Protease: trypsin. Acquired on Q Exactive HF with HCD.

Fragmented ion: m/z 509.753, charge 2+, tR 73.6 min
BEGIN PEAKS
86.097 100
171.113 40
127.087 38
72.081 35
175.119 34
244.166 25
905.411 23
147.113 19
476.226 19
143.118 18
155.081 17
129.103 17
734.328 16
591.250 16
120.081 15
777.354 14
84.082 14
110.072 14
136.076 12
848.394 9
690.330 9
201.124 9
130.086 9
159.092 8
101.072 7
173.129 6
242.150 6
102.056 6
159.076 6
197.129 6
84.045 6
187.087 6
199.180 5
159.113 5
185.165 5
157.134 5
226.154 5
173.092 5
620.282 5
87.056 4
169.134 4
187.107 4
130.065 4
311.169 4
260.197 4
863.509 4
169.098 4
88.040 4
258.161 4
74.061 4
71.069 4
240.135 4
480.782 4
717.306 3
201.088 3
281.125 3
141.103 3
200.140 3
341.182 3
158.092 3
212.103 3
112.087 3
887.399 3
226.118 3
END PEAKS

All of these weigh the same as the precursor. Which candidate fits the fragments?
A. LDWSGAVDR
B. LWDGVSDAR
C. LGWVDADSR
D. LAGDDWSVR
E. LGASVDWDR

It is E, LGASVDWDR. The number of matched b and y ions is 2 for A, 2 for B, 4 for C, 4 for D and 8 for E.

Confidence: 99%
Assignments:
m/z 175.119: y1 +R
m/z 476.226: y3 +WD
m/z 591.250: y4 +D
m/z 777.354: y6 +SV
m/z 848.394: y7 +A
m/z 905.411: y8 +G
m/z 171.113: b2 +LG
m/z 242.150: b3 +A
m/z 158.092: y1-NH3
m/z 887.399: y8-H2O
m/z 311.169: b4-H2O
m/z 143.118: a2
m/z 159.076: internal AS
m/z 159.113: internal SV-CO
m/z 169.098: internal SV-H2O
m/z 187.107: internal SV
m/z 72.081: Imm-V
m/z 86.097: Imm-L/I
m/z 88.040: Imm-D
m/z 112.087: Imm-R-NH3
m/z 159.092: Imm-W